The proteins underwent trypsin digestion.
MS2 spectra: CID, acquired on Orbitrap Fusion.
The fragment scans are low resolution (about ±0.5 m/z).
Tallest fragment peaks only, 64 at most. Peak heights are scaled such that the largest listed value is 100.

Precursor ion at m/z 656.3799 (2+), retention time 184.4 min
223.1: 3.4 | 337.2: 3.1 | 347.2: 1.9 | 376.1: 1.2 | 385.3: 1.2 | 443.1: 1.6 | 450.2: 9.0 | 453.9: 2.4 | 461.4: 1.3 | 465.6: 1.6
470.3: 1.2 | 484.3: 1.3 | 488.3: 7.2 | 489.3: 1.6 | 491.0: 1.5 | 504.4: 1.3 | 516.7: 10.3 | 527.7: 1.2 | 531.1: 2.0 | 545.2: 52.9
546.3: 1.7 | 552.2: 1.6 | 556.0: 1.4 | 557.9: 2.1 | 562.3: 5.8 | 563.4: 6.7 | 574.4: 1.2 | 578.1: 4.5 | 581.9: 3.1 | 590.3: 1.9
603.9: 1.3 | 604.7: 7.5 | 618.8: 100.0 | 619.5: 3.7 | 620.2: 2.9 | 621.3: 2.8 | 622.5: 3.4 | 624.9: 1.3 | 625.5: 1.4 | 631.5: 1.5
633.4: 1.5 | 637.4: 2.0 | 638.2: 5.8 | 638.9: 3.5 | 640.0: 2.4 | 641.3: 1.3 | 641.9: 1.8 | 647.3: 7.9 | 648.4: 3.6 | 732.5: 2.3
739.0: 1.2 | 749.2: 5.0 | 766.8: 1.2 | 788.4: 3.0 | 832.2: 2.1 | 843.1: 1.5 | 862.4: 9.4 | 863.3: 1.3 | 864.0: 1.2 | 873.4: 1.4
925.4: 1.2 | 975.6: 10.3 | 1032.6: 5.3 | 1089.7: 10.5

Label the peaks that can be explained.
y2 at 223.1 | y4 at 337.2 | y5 at 450.2 | b3-H2O at 545.2 | b3-H2O 13C at 546.3 | a4 at 622.5 | parent-H2O++ at 647.3 | b6 at 862.4 | b6 13C at 863.3 | b7 at 975.6 | b8 at 1032.6 | b9 at 1089.7

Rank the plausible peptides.
1. [TMT6plex]-SFVSVILGGFG, 99%

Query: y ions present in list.
y2, y4 and y5.

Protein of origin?
NAD(P) transhydrogenase, mitochondrial (PAPYR_8461, B0F474), residues 299 to 309.

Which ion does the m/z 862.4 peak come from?
That's b6 at m/z 862.4, in other words the first 6 residues (SFVSVI), charge 1+.